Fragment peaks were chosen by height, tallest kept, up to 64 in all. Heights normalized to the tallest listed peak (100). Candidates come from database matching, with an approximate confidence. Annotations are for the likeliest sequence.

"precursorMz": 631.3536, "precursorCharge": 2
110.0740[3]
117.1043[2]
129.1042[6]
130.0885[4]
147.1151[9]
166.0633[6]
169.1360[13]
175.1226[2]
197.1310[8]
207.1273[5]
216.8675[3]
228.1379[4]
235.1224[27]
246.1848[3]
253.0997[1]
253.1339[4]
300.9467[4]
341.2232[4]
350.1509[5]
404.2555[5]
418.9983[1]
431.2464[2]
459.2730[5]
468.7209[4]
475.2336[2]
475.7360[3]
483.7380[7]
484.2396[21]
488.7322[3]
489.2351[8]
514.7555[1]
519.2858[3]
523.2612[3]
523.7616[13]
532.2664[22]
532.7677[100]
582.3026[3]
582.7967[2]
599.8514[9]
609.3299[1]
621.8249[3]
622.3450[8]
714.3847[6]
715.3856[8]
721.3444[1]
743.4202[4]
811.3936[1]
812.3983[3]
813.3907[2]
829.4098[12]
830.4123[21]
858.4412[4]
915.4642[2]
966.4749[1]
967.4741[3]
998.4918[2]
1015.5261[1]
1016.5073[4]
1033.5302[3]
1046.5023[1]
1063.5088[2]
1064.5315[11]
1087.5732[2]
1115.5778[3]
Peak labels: y1 +K = 147.12, y2 +V = 246.18, y4 +GT = 404.26, y5 +N(+0.98) = 519.29, b7 = 743.42, b8 +N(+0.98) = 858.44, b9 +G = 915.46, b10 +T = 1016.51, b11 +V = 1115.58, y1-18 = 129.10, y1-17 = 130.09, y11-18 = 1087.57, b10-18 = 998.49, precursor-18^2 = 622.35
Peptide: RLEASSVN(+0.98)GTVK (70%)
Measured neutral mass: 1260.693 Da

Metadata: Recorded for this sample: material: bacterial cells; medium: meat simulation medium; time: exponential growth phase. Proteins were cut into peptides with trypsin. Acquisition: HCD on Q Exactive HF-X.